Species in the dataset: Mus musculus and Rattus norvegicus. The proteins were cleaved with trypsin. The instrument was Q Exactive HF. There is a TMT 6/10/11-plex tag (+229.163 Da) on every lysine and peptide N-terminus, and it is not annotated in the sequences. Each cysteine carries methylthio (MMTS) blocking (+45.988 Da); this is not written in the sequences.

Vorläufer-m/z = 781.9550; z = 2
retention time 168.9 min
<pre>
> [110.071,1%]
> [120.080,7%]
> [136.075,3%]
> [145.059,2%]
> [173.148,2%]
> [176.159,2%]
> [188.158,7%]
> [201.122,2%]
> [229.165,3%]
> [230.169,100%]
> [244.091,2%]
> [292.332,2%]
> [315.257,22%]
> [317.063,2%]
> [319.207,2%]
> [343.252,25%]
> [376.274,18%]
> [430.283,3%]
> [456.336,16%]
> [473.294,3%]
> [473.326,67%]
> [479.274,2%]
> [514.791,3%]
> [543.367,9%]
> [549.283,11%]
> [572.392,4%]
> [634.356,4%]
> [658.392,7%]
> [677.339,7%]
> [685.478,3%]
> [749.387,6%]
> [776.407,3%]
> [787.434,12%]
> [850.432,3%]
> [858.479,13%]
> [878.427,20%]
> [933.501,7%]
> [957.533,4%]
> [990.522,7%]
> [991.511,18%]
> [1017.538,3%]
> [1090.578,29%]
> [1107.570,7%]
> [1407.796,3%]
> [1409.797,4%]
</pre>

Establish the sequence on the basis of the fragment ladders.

The uncharged mass of the precursor at m/z 781.9550 (2+) is 1561.895 Da.

The y series goes from the C-terminus, and its starting value is water plus a proton (19.018):
y1 376.274: +357.256 = K(+229.16)
y2 473.326: +97.052 = P
y3 572.392: +99.066 = V
y4 685.478: +113.086 = L/I
y? 1107.570: +422.092 = unidentified residues
Final y -> MH+: 455.33 = possibly L/I + L/I, after taking off the terminal +229.16

b ions in order from the N-terminus, measured from a proton (1.007):
b1 343.252: +342.245 = L/I with the terminal +229.16
b2 456.336: +113.084 = L/I
b3 543.367: +87.031 = S
b5 749.387: +206.020 = possibly C(+45.99) + G
b6 878.427: +129.040 = E
b7 991.511: +113.084 = L/I
b8 1090.578: +99.067 = V
Between the last b ion and the whole peptide (MH+ - H2O): 454.31 = possibly K(+229.16) + P

The steps fix LLS[206.020]ELVPK, where a mass stands for residues that they leave open. L = Leu or Ile.

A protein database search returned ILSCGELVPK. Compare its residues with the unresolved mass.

C(+45.99)G weighs 206.018, for the gap of 206.020.
Whole peptide: calculated 1561.898 Da, measured 1561.895.

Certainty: firm, 99%
Annotation: y1 (376.27), y2 (473.33), y3 (572.39), y4 (685.48), y8 (1107.57), b1 (343.25), b2 (456.34), b3 (543.37), b5 (749.39), b6 (878.43), b7 (991.51), b8 (1090.58), a1 (315.26), a6 (850.43), LS internal (201.12), tag ion (230.17)